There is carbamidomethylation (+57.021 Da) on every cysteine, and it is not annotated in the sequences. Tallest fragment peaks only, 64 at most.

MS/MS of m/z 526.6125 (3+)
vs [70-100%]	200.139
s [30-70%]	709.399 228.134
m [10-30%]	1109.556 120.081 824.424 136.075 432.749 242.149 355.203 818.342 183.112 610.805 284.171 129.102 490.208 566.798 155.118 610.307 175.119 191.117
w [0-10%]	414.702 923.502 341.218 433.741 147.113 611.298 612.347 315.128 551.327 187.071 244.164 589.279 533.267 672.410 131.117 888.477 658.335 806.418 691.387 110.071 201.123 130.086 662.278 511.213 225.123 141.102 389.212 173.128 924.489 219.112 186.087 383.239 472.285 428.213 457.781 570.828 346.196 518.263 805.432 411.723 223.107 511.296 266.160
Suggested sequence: NIIQGEVDPTQVHK
Est. probability: 0.99
Also possible: -
Elemental formula: C68H112N20O23
Calculated monoisotopic mass: 1576.8209 Da
Error: -3.3 ppm
Share of listed intensity explained: 57%
Bonds covered: 10 of 13
Precursor neutral mass: 1576.816 Da
Residues whose order the peaks leave open: N1-I2, G5-V7
Ion assignments: imm(H) = 110.071, y_1-H2O = 129.102, y_1-NH3 = 130.086, y_1 = 147.113, internal-QG = 186.087, internal-GE = 187.071, a_2 = 200.139, b_2 = 228.134, internal-IQ = 242.149, y_2-H2O = 266.160, y_2 = 284.171, internal-QGE = 315.128, b_3 = 341.218, y_6-H2O++ = 346.196, y_6++ = 355.203, y_3 = 383.239, internal-IQGE = 428.213, y_4 = 511.296, y_9-NH3++ = 518.263, y_11-H2O++ = 610.307, y_11-H2O++ M+1 = 610.805, y_5 = 612.347, y_6-H2O = 691.387, y_6 = 709.399, y_7-H2O = 806.418, y_7 = 824.424, y_10 = 1109.556

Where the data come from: Species sampled: Homo sapiens. How were the ions fragmented? By HCD.